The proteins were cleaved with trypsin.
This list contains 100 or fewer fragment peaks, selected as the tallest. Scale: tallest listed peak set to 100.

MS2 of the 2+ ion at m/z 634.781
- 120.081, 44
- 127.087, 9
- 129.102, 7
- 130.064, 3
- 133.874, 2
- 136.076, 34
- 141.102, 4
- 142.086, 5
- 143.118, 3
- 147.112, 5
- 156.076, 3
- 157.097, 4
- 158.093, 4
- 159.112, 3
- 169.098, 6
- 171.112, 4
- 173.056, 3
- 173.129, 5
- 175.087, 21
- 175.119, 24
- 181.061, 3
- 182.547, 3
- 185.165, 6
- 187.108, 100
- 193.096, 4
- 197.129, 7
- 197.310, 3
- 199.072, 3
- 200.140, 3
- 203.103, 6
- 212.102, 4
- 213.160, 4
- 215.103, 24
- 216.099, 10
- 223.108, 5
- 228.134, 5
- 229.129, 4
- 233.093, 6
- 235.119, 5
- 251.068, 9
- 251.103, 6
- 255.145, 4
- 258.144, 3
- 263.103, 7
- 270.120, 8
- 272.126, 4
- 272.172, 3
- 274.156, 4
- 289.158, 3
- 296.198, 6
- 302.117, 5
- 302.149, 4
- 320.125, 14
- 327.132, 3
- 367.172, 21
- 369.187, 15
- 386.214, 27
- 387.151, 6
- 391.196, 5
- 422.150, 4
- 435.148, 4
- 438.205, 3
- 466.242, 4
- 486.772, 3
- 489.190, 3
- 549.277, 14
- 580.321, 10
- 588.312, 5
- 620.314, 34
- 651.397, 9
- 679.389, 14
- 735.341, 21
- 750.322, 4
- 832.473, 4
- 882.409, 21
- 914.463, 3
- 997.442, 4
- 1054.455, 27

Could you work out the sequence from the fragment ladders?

The precursor ion at m/z 634.781 carries charge 2+, so its neutral mass is 1267.547 Da.

From a start of water plus a proton (19.018), the y ions read from the C-terminal end:
y1 175.119: +156.101 = R
y2 289.158: +114.039 = N
y3 386.214: +97.056 = P
y4 549.277: +163.063 = Y
y5 620.314: +71.037 = A
y6 735.341: +115.027 = D
y7 882.409: +147.068 = F
y8 997.442: +115.033 = D
y9 1054.455: +57.013 = G
The whole peptide (MH+) lies 214.10 above the last y ion, matching tentatively D + V, order unknown

Start at 1.007 (a proton) and follow the b series from the N-terminus:
b2 215.103: +214.096 = tentatively D + V, order unknown
b3 272.126: +57.023 = G
b4 387.151: +115.025 = D

What the steps support is {214.096}GDFDAYPNR; they leave the rest open.

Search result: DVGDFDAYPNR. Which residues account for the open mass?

Gap 214.096 -> DV (214.095)
Total: 1267.547 Da calculated, 1267.547 Da from the precursor.

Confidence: confident
Fragment ions:
* 120.08 = Imm-F
* 129.10 = internal-VG-CO
* 136.08 = Imm-Y
* 157.10 = internal-VG
* 158.09 = y1-NH3
* 173.06 = internal-GD
* 175.12 = y1
* 187.11 = a2
* 212.10 = internal-PN
* 215.10 = b2
* 263.10 = internal-DF
* 272.13 = b3
* 289.16 = y2
* 302.15 = y5-NH3²⁺
* 320.13 = internal-GDF
* 369.19 = y3-NH3
* 386.21 = y3
* 387.15 = b4
* 435.15 = internal-GDFD
* 549.28 = y4
* 620.31 = y5
* 735.34 = y6
* 882.41 = y7
* 997.44 = y8
* 1054.46 = y9